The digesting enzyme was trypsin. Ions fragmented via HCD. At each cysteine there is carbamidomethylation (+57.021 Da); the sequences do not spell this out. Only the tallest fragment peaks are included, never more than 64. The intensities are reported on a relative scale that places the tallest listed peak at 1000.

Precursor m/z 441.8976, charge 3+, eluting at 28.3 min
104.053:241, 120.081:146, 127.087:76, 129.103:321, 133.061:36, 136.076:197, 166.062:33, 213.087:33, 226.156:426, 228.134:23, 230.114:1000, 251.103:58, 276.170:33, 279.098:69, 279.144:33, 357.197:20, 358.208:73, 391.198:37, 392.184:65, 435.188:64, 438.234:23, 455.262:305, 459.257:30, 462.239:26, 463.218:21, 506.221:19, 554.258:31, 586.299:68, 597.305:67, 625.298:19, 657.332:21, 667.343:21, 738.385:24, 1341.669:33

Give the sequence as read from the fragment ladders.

Precursor m/z 441.8976 at 3+ works out to 1322.671 Da neutral mass.

The y ladder begins at 19.018 (water plus a proton) and is read from the C-terminus:
y1 133.061: +114.043 = N
y2 230.114: +97.053 = P
y3 358.208: +128.094 = K
y4 455.262: +97.054 = P
y5 586.299: +131.037 = M
y6 657.332: +71.033 = A
Spacing between the final y ion and MH+: 666.35 = an unread stretch

Series: b; read from: N-terminus; start: a proton (1.007):
b2 276.170: +275.163 = a gap that fits F + K (order open)
b3 391.198: +115.028 = D
b4 554.258: +163.060 = Y
b5 667.343: +113.085 = L/I
b6 738.385: +71.042 = A

What the steps support is <275.163>DYLAMPKPN; they leave the rest open. L stands for leucine or isoleucine, which have the same mass.

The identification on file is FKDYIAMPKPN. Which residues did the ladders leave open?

275.163 Da is FK, whose residues add up to 275.163.
Whole peptide: calculated 1322.669 Da, measured 1322.671.

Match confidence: 0.99
Ions assigned: 230.114 [y2] | 226.156 [PK internal] | 455.262 [y4] | 104.053 [Imm-M] | 136.076 [Imm-Y] | 120.081 [Imm-F] | 358.208 [y3] | 279.098 [DY internal] | 586.299 [y5] | 392.184 [DYI internal] | 251.103 [DY-28 internal] | 391.198 [b3] | 133.061 [y1] | 213.087 [y2-17] | 276.170 [b2] | 554.258 [b4] | 738.385 [b6] | 438.234 [y4-17] | 228.134 [y4^2] | 667.343 [b5] | 463.218 [DYIA internal] | 657.332 [y6] | 357.197 [MPK internal]